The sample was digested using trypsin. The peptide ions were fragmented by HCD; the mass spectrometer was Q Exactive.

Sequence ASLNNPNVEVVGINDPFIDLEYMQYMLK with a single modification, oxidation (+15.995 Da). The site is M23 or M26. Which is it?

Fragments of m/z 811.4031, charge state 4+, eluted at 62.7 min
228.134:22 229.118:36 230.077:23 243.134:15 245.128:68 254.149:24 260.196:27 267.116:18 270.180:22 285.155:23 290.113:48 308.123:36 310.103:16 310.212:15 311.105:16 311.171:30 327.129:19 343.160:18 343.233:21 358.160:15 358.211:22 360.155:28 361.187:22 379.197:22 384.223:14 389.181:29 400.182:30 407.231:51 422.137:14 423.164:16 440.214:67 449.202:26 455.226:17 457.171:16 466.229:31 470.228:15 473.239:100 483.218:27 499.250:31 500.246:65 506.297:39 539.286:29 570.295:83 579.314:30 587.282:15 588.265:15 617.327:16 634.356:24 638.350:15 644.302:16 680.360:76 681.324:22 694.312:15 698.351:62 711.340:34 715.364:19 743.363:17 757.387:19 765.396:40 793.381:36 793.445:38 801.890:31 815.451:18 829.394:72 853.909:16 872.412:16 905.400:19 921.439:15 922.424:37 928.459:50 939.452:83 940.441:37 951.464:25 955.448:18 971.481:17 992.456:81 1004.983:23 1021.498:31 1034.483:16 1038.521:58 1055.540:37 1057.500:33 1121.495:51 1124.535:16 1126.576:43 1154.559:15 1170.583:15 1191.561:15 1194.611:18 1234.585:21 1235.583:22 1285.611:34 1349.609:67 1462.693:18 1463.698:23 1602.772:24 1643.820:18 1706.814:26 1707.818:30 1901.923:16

The answer is M26, corresponding to ASLNNPNVEVVGINDPFIDLEYMQYM[Oxidation]LK. The ions y3 at 407.231, y4 at 570.295 and y5 at 698.351 fit M26 and not M23.

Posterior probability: 99%
Peaks accounted for:
| m/z | ion |
|---|---|
| 254.149 | b3-H2O |
| 260.196 | y2 |
| 270.180 | int VGI |
| 285.155 | int GIN |
| 311.171 | int PNV |
| 327.129 | int NDP |
| 343.160 | int NVE |
| 343.233 | y3-CH4SO |
| 358.160 | int DLE |
| 358.211 | int PFI |
| 360.155 | int DPF |
| 384.223 | int VGIN |
| 400.182 | int GIND |
| 407.231 | y3 |
| 440.214 | int PNVE |
| 473.239 | int DPFI |
| 483.218 | b5-NH3 |
| 500.246 | b5 |
| 506.297 | y4-CH4SO |
| 570.295 | y4 |
| 634.356 | y5-CH4SO |
| 638.350 | int PNVEVV |
| 681.324 | y5-NH3 |
| 694.312 | b7-NH3 |
| 698.351 | y5 |
| 711.340 | b7 |
| 715.364 | int PFIDLE |
| 765.396 | y6-CH4SO |
| 793.381 | b8-NH3 |
| 829.394 | y6 |
| 853.909 | y13++ |
| 921.439 | b9-H2O |
| 922.424 | b9-NH3 |
| 928.459 | y7-CH4SO |
| 939.452 | b9 |
| 992.456 | y7 |
| 1021.498 | b10-NH3 |
| 1038.521 | b10 |
| 1057.500 | y8-CH4SO |
| 1121.495 | y8 |
| 1170.583 | y9-CH4SO |
| 1194.611 | b12 |
| 1234.585 | y9 |
| 1235.583 | y9 isotope |
| 1285.611 | y10-CH4SO |
| 1349.609 | y10 |
| 1462.693 | y11 |
| 1463.698 | y11 isotope |
| 1706.814 | y13 |
| 1707.818 | y13 isotope |